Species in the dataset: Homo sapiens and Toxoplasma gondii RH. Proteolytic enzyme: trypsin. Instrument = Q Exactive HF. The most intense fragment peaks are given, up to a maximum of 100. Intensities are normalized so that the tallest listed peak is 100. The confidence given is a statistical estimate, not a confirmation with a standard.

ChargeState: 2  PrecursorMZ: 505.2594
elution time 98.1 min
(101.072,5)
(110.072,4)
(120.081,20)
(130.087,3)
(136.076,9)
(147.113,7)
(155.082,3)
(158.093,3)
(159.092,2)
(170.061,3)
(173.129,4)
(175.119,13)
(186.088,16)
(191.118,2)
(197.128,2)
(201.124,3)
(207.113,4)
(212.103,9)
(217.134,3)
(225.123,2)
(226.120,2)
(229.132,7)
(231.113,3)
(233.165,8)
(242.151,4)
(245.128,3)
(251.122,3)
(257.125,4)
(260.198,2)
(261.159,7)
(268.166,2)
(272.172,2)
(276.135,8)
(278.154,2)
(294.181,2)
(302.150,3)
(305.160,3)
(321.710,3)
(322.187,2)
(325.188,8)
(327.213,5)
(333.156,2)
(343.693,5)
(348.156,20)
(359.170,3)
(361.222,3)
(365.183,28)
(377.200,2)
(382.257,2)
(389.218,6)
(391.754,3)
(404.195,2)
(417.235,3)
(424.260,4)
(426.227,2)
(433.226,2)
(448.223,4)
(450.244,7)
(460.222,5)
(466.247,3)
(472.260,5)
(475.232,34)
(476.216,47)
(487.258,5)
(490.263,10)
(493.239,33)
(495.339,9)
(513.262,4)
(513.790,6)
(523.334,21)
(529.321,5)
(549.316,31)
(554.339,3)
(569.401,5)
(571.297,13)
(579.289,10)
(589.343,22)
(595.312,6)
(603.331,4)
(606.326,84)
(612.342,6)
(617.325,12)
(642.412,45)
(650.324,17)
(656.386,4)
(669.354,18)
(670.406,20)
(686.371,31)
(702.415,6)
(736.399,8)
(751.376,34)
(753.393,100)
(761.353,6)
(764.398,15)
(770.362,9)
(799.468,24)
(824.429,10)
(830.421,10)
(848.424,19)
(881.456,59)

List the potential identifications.
GAGAFLQW[Dioxidation]K
Confidence: probable, 90%

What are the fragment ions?
101.072 → a2
120.081 → Imm-F
130.087 → y1-NH3
147.113 → y1
158.093 → a3
159.092 → Imm-W
186.088 → b3
229.132 → a4
233.165 → internal FL-CO
242.151 → internal LQ
257.125 → b4
261.159 → internal FL
276.135 → internal GAF
348.156 → y2-NH3
365.183 → y2
377.200 → y5++
389.218 → internal FLQ
404.195 → b5
460.222 → internal LQW[Dioxidation]
475.232 → y3-H2O
476.216 → y3-NH3
493.239 → y3
606.326 → y4
753.393 → y5
824.429 → y6
881.456 → y7

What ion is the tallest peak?
m/z 753.393 corresponds to y5, i.e. the last 5 residues (FLQWK), charge 1+.

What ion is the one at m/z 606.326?
Ion: y4. m/z: 606.326. Corresponds to the last 4 residues (LQWK), charge 1+.

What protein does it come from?
Aminopeptidase N (TGVEG_224350, B9Q7I4, Toxoplasma gondii), residues 1367 to 1375 (shared; other genes: 1).